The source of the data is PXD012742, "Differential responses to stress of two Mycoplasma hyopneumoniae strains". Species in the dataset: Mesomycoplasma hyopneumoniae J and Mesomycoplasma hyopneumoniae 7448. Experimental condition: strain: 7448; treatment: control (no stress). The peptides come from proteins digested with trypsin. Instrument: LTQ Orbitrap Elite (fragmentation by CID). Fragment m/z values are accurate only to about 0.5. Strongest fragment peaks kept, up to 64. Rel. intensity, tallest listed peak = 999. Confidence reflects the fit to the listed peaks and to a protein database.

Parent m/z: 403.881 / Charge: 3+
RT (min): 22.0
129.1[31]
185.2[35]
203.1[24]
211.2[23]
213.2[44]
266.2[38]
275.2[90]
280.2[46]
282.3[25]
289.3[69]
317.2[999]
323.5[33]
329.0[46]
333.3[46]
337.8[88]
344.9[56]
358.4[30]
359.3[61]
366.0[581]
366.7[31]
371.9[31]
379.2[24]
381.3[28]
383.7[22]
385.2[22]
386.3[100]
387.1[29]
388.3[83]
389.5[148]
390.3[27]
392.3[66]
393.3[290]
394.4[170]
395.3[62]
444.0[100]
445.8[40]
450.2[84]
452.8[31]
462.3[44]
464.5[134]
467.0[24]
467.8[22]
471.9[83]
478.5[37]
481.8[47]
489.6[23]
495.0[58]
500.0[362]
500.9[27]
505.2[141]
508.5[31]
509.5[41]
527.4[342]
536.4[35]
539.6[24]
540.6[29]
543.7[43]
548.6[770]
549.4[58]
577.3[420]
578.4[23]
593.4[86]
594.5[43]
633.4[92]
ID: SRFSVPMVMR
Chance of being right: 0.90
PTMs: none
Elemental formula: C52H88N16O13S2
Monoisotopic mass: 1208.6158 Da
Explained intensity: 27%
Bonds covered: 2 of 9
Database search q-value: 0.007
Observed mass: 1208.621 Da
What each peak is: 317.2: y5 2+, 337.8: b6 2+, 388.3: y3-NH3, 450.2: a4, 536.4: y4, 577.3: b5, 578.4: b5 M+1, 633.4: y5